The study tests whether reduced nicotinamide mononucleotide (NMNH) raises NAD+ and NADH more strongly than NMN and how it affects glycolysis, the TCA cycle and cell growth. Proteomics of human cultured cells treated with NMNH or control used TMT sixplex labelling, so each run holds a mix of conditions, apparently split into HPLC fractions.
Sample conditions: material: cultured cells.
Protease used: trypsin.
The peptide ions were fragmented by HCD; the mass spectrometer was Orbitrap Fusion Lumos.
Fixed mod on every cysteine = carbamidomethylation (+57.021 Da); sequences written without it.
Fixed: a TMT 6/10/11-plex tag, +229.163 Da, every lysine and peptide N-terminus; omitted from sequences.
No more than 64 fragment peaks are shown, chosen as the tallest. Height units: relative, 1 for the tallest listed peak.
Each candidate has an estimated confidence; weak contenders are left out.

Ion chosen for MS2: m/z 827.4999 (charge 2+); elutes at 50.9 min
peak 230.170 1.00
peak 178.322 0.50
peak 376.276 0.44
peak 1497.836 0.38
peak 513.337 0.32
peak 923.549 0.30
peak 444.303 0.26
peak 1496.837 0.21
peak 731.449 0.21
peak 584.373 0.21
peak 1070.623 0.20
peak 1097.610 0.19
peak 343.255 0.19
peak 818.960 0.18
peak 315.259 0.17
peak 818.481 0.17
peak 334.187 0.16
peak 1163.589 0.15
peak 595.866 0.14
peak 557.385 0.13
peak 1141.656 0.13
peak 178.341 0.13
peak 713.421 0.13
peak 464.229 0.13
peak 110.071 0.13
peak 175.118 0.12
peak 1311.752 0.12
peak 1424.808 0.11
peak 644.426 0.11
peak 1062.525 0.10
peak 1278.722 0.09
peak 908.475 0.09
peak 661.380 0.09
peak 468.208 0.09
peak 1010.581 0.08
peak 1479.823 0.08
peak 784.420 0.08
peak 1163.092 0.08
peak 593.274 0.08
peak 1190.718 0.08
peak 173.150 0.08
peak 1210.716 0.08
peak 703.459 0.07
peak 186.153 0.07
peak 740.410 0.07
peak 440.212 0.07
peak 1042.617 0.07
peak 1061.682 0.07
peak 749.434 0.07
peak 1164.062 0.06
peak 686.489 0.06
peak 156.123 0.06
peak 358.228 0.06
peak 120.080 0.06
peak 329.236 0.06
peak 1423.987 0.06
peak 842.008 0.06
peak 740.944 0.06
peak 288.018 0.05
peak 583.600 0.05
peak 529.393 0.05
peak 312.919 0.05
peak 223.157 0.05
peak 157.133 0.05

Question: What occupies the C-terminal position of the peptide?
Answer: That is lysine (K).

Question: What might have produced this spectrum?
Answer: LTISSPLEAHK (0.99)

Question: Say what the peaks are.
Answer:
110.071 → H immonium
230.170 → intact tag
315.259 → a1
343.255 → b1
376.276 → y1
444.303 → b2
513.337 → y2
529.393 → a3
557.385 → b3
584.373 → y3
644.426 → b4
703.459 → a5
713.421 → y4
731.449 → b5
818.481 → precursor-H2O++
923.549 → y6
1010.581 → y7
1070.623 → b8
1097.610 → y8
1141.656 → b9
1210.716 → y9
1278.722 → b10
1311.752 → y10

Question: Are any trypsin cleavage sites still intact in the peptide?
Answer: Zero.

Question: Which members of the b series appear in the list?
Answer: b1, b2, b3, b4, b5, b8, b9 and b10.

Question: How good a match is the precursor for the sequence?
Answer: The m/z should be 827.5006 in theory, so the error is -0.9 ppm.